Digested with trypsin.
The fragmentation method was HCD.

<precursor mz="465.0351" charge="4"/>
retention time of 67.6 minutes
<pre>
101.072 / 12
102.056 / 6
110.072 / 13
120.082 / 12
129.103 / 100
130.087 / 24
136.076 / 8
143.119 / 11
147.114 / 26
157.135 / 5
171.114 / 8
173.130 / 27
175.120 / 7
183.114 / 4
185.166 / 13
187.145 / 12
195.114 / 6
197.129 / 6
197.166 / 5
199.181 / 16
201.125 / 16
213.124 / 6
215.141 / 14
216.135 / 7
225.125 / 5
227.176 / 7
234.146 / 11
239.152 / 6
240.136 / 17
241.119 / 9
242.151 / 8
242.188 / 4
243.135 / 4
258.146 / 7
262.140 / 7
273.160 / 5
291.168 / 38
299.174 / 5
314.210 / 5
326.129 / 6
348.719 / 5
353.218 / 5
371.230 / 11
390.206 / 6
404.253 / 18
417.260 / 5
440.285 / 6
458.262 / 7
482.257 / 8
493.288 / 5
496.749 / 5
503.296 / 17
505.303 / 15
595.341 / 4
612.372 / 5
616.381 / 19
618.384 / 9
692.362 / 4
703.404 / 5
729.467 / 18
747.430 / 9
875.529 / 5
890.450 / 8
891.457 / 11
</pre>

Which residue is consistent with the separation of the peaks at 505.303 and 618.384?
Observed 113.081, residue mass 113.084, matched to leucine or isoleucine (L/I).

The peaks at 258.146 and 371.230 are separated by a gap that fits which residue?
gap=113.084; residue=leucine or isoleucine (L/I); residue mass=113.084

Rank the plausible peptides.
KELKELIQKELTIGSK
Match probability: 99%
Could also be: n/a

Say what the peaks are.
{"y1-18": 129.103, "y3": 291.168, "y1": 147.114, "y1-17": 130.087, "y4": 404.253, "b2-18": 240.136, "y5": 505.303, "imm(Q)": 101.072, "y2": 234.146, "b3": 371.230, "b2-17": 241.119, "y7": 747.430, "y6": 618.384, "y2-18": 216.135, "b2": 258.146, "imm(E)": 102.056, "y9-18^2": 493.288, "y3-18": 273.160, "b3-18": 353.218, "y8": 875.529}

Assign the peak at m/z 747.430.
m/z 747.430 = y7; the last 7 residues (ELTIGSK), charge 1+.

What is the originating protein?
Protein S100-A6 (S100A6, P06703), residues 32 to 47.